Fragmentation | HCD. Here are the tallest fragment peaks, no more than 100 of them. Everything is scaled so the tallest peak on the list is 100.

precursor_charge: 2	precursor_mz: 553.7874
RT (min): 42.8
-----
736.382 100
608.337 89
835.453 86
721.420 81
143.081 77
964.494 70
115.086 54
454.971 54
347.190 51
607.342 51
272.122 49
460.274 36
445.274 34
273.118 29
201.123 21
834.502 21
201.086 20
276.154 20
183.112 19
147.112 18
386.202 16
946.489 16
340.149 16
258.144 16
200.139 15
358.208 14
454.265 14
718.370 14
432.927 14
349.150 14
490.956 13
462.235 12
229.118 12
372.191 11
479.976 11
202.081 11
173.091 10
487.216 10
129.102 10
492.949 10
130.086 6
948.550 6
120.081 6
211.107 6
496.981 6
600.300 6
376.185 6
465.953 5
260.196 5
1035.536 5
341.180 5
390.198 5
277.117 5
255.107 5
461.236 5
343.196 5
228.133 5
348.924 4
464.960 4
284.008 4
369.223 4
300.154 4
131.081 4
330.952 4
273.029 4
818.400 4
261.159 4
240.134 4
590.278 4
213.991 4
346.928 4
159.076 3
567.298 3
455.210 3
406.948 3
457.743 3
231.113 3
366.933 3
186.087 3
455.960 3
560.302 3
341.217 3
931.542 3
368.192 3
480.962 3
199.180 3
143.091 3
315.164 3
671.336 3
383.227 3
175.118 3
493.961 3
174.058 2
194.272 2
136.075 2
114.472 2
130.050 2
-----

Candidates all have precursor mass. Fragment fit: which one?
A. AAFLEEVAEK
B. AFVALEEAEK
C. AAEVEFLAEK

The answer is C. Matches among the b and y ions: 6 for A, 5 for B and 11 for C.

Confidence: 99%
What each peak is: 147.112 is y1 +K; 276.154 is y2 +E; 347.190 is y3 +A; 460.274 is y4 +L; 607.342 is y5 +F; 736.382 is y6 +E; 835.453 is y7 +V; 964.494 is y8 +E; 1035.536 is y9 +A; 143.081 is b2 +AA; 272.122 is b3 +E; 129.102 is y1-H2O; 130.086 is y1-NH3; 258.144 is y2-H2O; 718.370 is y6-H2O; 946.489 is y8-H2O; 115.086 is a2; 173.091 is int AE-CO; 201.086 is int AE; 201.123 is int EV-CO; 211.107 is int EV-H2O; 229.118 is int EV; 261.159 is int FL; 277.117 is int EF; 300.154 is int AEV; 372.191 is int EFL-H2O; 376.185 is int VEF; 390.198 is int EFL; 461.236 is int EFLA; 120.081 is immonium F